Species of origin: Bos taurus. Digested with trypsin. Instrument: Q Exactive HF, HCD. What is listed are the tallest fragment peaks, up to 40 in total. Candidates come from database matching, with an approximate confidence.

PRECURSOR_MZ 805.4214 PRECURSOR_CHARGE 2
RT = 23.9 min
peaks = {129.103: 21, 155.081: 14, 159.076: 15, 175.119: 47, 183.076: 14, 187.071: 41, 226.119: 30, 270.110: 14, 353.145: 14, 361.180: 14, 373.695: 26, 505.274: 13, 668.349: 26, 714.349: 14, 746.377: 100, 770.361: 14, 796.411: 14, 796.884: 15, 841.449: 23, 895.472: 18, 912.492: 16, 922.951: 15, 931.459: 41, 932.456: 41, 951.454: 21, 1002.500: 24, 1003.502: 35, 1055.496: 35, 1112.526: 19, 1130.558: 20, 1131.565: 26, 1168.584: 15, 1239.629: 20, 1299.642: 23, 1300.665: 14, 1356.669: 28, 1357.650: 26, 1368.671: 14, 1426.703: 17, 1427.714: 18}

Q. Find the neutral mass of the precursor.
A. Applying (m/z − 1.00728) × 2 yields 1608.828 Da.

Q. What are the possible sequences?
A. KLEALC[Carbamidomethyl]NIHENIR
Match probability: 99%

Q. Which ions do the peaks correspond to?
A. 175.119: y1; 668.349: y5; 796.411: precursor-H2O++; 895.472: y7; 1055.496: y8; 1168.584: y9; 1239.629: y10; 1368.671: y11

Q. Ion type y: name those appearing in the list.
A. y1, y5, y7, y8, y9, y10 and y11.

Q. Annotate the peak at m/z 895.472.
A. The peak at m/z 895.472 comes from y7, that is, the last 7 residues (NIHENIR), charge 1+.

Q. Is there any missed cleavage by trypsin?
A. n = 1; after K1.

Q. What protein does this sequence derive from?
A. Coatomer subunit alpha (COPA, Q27954), residues 517 to 529.